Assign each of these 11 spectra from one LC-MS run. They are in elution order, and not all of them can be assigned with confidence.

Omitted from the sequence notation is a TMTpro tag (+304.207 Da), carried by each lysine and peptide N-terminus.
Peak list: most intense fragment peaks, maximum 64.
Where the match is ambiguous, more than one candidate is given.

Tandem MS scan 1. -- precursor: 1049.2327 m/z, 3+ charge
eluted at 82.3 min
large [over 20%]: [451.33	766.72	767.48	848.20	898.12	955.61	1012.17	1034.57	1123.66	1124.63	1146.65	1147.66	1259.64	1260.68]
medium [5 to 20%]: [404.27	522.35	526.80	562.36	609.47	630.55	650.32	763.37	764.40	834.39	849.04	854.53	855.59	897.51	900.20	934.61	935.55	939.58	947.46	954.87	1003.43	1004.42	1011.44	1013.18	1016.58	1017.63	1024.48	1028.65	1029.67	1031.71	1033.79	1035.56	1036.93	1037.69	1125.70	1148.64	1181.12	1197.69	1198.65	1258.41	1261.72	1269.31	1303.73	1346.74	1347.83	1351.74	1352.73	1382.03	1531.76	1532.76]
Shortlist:
1) VQETGDIVISNAYVDLAPTSGTSAK via the M+1 peak (prob. 65%)
2) VQ[+0.9840]ETGDIVISNAYVDLAPTSGTSAK (prob. 15%)
Fragment assignments for the leading candidate: 451.33 y1, 522.35 y2, 609.47 y3, 767.48 y5, 854.53 y6, 955.61 y7, 526.80 y8^2+, 1123.66 y9, 562.36 y9^2+, 1351.74 y11, 900.20 y15^2+, 404.27 b1, 1146.65 b8, 630.55 b9^2+, 1346.74 b10, 1531.76 b12, 766.72 b12^2+, 848.20 b13^2+, 897.51 b14^2+, 1011.44 b16^2+, 1034.57 y8-H2O, 1029.67 b7-H2O, 934.61 b6 or y16-H2O^2+, 1259.64 b9 or b22-H2O^2+, 855.59 y6 isotope, 1124.63 y9 isotope, 1147.66 b8 isotope, 1352.73 y11 isotope, 1532.76 b12 isotope

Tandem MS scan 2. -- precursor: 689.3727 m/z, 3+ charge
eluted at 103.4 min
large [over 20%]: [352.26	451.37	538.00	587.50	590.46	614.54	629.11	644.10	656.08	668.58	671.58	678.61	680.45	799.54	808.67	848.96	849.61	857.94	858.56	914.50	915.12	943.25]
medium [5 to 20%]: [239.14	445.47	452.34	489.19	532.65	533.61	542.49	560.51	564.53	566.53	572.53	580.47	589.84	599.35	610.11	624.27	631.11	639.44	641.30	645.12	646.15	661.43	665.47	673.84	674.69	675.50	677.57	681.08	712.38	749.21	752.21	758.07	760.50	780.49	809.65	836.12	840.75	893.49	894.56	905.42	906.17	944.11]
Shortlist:
1) LGDAVEQGVINNTVLGY (prob. 90%)
Fragment assignments: 239.14 y2, 352.26 y3, 451.37 y4, 780.49 y7, 893.49 y8, 590.46 b3, 661.43 b4, 760.50 b5, 538.00 b8^2+, 587.50 b9^2+, 644.10 b10^2+, 758.07 b12^2+, 808.67 b13^2+, 857.94 b14^2+, 914.50 b15^2+, 943.25 b16^2+, 848.96 b14-H2O^2+, 452.34 y4 isotope

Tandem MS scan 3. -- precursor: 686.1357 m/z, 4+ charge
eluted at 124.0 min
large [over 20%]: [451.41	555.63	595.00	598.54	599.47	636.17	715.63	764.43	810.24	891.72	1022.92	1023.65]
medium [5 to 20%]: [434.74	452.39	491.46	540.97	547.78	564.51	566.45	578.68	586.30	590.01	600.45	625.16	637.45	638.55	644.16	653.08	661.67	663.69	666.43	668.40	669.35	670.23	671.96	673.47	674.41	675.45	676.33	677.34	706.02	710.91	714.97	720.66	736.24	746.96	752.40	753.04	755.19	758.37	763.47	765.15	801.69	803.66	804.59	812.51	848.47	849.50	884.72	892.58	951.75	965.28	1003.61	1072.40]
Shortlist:
1) IHEAIIQSPPIDYFDVFK via the M+1 peak (prob. 75%)
2) IHEAIIQ[+0.9840]SPPIDYFDVFK (prob. 25%)
Either deamidation, or the instrument picked a heavier isotope.
Fragment assignments for the leading candidate: 451.41 y1, 598.54 y2, 812.51 y4, 491.46 b6^2+, 810.24 b12^2+, 891.72 b13^2+, 965.28 b14^2+, 1022.92 b15^2+, 1072.40 b16^2+, 666.43 b3-H2O, 555.63 b7^2+ or b2, 452.39 y1 isotope, 599.47 y2 isotope

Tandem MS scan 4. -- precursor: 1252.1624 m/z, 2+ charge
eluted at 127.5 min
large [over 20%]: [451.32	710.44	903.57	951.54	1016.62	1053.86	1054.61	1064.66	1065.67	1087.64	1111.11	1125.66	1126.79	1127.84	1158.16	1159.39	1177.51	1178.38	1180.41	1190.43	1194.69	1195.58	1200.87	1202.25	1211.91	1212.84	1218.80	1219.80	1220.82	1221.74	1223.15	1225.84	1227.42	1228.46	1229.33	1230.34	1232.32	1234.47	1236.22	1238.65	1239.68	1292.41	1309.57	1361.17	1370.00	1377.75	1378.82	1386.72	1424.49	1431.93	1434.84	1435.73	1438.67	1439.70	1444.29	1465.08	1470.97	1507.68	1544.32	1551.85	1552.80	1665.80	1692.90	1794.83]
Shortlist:
1) FEETGQELAELLEEEK via the M+1 peak (prob. 65%)
2) FEETGQ[+0.9840]ELAELLEEEK (prob. 15%)
Either deamidation, or the instrument picked a heavier isotope.
Fragment assignments for the leading candidate: 451.32 y1, 951.54 y5, 1064.66 y6, 1377.75 y9, 710.44 b3, 1125.66 b7, 1238.65 b8, 1309.57 b9, 1438.67 b10, 1551.85 b11, 1065.67 y6 isotope

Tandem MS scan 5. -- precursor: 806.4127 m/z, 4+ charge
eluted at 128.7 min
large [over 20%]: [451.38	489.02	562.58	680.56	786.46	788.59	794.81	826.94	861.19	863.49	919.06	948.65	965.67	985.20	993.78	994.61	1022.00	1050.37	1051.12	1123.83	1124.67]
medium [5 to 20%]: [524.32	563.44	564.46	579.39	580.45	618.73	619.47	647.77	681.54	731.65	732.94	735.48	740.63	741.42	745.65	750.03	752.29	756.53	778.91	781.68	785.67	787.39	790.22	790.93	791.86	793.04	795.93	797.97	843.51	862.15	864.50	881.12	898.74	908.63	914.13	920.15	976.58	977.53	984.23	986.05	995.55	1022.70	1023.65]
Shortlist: unidentified

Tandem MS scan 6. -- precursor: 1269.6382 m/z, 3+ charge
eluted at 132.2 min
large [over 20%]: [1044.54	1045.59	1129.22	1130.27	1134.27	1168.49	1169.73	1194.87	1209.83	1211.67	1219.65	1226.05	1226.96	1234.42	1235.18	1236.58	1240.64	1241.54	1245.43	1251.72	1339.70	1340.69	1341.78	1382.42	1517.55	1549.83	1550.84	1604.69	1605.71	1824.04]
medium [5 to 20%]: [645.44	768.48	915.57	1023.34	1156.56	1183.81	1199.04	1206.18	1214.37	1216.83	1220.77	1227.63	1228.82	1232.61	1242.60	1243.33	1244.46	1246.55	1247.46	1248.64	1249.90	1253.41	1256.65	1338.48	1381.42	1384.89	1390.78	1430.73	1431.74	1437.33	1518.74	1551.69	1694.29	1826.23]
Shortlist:
1) DGQYFEPVVPLPDLVEVSSGEENEQVVFSHR via the M+1 peak (prob. 80%)
2) DGQYFEPVVPLPDLVEVSSGEEN[+0.9840]EQVVFSHR (prob. 10%)
Either deamidation, or the instrument picked a heavier isotope.
Fragment assignments for the leading candidate: 645.44 y5, 1430.73 y12, 1604.69 y14, 1023.34 y18^2+, 1129.22 y20^2+, 1234.42 y22^2+, 1694.29 y30^2+, 768.48 b4, 1044.54 b6, 1240.64 b8, 1339.70 b9, 1549.83 b11, 1227.63 y10-NH3, 1437.33 y26-H2O^2+, 915.57 b5 or y25-H2O^3+, 1045.59 b6 isotope, 1340.69 b9 isotope, 1550.84 b11 isotope, 1605.71 y14 isotope

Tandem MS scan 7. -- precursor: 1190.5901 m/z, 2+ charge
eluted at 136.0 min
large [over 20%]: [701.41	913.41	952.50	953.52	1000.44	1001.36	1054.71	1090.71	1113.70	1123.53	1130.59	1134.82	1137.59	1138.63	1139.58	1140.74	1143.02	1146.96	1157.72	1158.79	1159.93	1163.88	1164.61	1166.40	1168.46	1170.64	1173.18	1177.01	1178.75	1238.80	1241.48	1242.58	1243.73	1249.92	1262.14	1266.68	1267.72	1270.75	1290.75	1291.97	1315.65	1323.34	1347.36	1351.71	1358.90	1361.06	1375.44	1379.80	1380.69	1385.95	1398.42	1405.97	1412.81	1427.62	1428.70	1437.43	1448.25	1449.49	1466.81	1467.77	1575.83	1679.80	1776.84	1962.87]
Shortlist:
1) LWSN[+0.9840]FWGALSPDEYYAR (prob. 70%)
2) LWSNFWGALSPDEYYAR via the M+1 peak (prob. 15%)
Either deamidation, or the instrument picked a heavier isotope.
Fragment assignments for the leading candidate: 701.41 y5, 913.41 y7, 1000.44 y8, 1113.70 y9, 1241.48 y11, 1427.62 y12, 1776.84 y15, 1962.87 y16, 953.52 b5, 1139.58 b6, 1267.72 b8, 1380.69 b9, 1679.80 b12, 1140.74 b6 isotope, 1242.58 y11 isotope

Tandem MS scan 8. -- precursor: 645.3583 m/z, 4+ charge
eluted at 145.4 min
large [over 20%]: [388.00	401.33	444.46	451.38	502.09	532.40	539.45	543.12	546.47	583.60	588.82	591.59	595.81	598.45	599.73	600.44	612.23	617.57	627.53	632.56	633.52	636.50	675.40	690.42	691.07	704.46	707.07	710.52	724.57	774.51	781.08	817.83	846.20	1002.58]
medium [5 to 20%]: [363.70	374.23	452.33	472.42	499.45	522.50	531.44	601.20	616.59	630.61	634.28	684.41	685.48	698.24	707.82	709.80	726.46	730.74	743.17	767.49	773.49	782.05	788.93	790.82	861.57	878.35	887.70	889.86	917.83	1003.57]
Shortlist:
1) LQEVLDYLTNSASLQM[+15.9949]K via the M+1 peak (prob. 98%)
Fragment assignments: 451.38 y1, 598.45 y2, 726.46 y3, 599.73 y8^2+, 707.07 y10^2+, 846.20 y12^2+, 546.47 b2, 675.40 b3, 774.51 b4, 887.70 b5, 1002.58 b6, 690.42 b9^2+, 452.33 y1 isotope, 1003.57 b6 isotope

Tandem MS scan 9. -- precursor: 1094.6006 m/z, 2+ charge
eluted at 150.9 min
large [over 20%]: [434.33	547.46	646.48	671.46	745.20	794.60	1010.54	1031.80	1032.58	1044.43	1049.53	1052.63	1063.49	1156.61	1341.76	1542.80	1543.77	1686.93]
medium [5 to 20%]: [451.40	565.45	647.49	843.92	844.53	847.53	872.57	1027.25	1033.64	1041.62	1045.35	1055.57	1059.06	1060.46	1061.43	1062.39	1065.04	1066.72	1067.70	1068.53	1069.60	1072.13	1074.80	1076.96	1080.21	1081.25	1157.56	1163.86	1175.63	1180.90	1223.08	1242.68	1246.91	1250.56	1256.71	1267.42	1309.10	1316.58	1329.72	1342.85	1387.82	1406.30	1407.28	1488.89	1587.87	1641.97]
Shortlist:
1) ELVPSSDPIVFVVGAFAH (prob. 99%)
Fragment assignments: 847.53 y8, 1156.61 y11, 1542.80 y15, 1641.97 y16, 434.33 b1, 547.46 b2, 646.48 b3, 1032.58 b7, 1242.68 b9, 1341.76 b10, 1488.89 b11, 1587.87 b12, 1686.93 b13, 647.49 b3 isotope, 1033.64 b7 isotope, 1157.56 y11 isotope, 1342.85 b10 isotope, 1543.77 y15 isotope

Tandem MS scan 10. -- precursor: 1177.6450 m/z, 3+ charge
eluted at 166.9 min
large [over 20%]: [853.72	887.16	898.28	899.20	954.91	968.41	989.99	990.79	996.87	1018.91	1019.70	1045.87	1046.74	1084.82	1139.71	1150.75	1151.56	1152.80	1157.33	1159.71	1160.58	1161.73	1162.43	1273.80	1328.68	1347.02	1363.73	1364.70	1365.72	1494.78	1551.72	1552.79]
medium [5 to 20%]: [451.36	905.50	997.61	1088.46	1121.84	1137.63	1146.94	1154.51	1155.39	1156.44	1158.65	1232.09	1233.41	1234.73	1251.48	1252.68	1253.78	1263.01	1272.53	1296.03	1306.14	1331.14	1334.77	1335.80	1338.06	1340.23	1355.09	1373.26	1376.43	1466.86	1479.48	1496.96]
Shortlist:
1) TM[+15.9949]PLTSTSLTIGSLALAGMPFLTGFYSK via the M+1 peak (prob. 90%)
Fragment assignments: 451.36 y1, 905.50 y5, 1363.73 y9, 1494.78 y10, 1551.72 y11, 1466.86 b11, 898.28 b15^2+, 954.91 b16^2+, 989.99 b17^2+, 1018.91 b18^2+, 1263.01 b22^2+, 1496.96 b26^2+, 1234.73 b9-H2O, 853.72 b14-H2O^2+, 1253.78 b22-H2O^2+, 1139.71 y19^2+ or b8, 1364.70 y9 isotope, 1552.79 y11 isotope

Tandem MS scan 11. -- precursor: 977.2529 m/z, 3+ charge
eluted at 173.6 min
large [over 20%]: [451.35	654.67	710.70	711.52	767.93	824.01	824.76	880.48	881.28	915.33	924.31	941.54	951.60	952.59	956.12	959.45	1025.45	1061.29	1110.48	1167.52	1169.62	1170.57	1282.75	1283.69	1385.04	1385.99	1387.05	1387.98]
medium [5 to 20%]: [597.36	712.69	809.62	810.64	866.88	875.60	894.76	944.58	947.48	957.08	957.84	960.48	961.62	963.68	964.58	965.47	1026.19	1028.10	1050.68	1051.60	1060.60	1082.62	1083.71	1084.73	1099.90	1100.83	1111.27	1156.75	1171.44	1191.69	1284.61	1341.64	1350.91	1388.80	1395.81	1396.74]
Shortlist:
1) QDTLLKLLILSMAAVLSFSTR via the M+1 peak (prob. 65%)
2) Q[+0.9840]DTLLKLLILSMAAVLSFSTR (prob. 30%)
Either deamidation, or the instrument picked a heavier isotope.
Fragment assignments for the leading candidate: 597.36 y5, 809.62 y7, 880.48 y8, 951.60 y9, 1082.62 y10, 1169.62 y11, 1282.75 y12, 1395.81 y13, 1028.10 y16^2+, 1191.69 y19^2+, 875.60 b5, 654.67 b6^2+, 767.93 b8^2+, 824.01 b9^2+, 924.31 b11^2+, 1025.45 b13^2+, 1060.60 b14^2+, 1110.48 b15^2+, 915.33 b11-H2O^2+, 710.70 y6 or b7^2+, 1083.71 y10 isotope, 1283.69 y12 isotope, 1396.74 y13 isotope

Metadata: Source organism: Homo sapiens. HEK293T cells were subjected to Torin1 treatment or withdrawal of single amino acids, and newly synthesized proteins were labelled with azidohomoalanine, enriched on streptavidin and quantified by TMTpro 16plex. Sample details: strain: HEK293T; material: cultured cells; extract: AHA-labelled newly synthesized proteins, streptavidin enrichment. Digestion: trypsin. The measurements used Orbitrap Fusion Lumos as the mass spectrometer and CID for fragmentation. Expect fragment mass errors of up to 0.5 m/z.